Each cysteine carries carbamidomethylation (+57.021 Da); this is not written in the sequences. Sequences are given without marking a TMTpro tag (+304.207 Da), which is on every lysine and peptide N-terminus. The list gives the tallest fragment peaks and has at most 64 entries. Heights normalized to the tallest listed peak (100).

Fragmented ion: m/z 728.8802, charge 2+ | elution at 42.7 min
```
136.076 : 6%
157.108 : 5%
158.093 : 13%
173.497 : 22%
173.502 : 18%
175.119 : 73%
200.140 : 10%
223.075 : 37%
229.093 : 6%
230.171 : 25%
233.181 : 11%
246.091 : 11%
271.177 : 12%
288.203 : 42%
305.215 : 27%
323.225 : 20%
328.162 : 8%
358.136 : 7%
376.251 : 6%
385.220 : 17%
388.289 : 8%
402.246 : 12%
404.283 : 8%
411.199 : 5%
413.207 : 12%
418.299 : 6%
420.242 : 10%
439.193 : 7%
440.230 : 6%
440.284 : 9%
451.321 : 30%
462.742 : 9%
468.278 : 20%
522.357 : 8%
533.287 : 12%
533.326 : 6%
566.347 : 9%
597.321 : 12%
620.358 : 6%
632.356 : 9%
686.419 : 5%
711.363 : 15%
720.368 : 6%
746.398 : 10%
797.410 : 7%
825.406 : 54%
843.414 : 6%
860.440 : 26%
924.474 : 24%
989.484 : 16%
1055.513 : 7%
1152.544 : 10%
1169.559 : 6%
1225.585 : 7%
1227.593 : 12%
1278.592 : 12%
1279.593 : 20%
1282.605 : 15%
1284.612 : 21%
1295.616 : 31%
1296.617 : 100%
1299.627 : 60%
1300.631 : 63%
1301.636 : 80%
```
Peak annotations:
* 175.119 = y1 +R
* 288.203 = y2 +I
* 402.246 = y3 +N
* 533.287 = y4 +M
* 632.356 = y5 +V
* 746.398 = y6 +N
* 860.440 = y7 +N
* 989.484 = y8 +E
* 468.278 = b1 +Y
* 597.321 = b2 +E
* 711.363 = b3 +N
* 825.406 = b4 +N
* 924.474 = b5 +V
* 1055.513 = b6 +M
* 1169.559 = b7 +N
* 157.108 = y1-18
* 158.093 = y1-17
* 271.177 = y2-17
* 385.220 = y3-17
* 843.414 = y7-17
* 440.284 = a1
* 797.410 = a4
* 720.368 = precursor-17^2
* 328.162 = int NNV
* 358.136 = int ENN
* 136.076 = Imm-Y
* 305.215 = tag ion
Leading candidate: YENNVMNIR
Match confidence: 0.99
Close rivals: none
PTMs: only the fixed ones
Intensity explained: 39%
Order not fixed by the main ion series: none

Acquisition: The sample derives from Rattus norvegicus. Sample conditions: material: whole brain. Protein digestion was performed with trypsin. Instrument and fragmentation method: Orbitrap Fusion, HCD.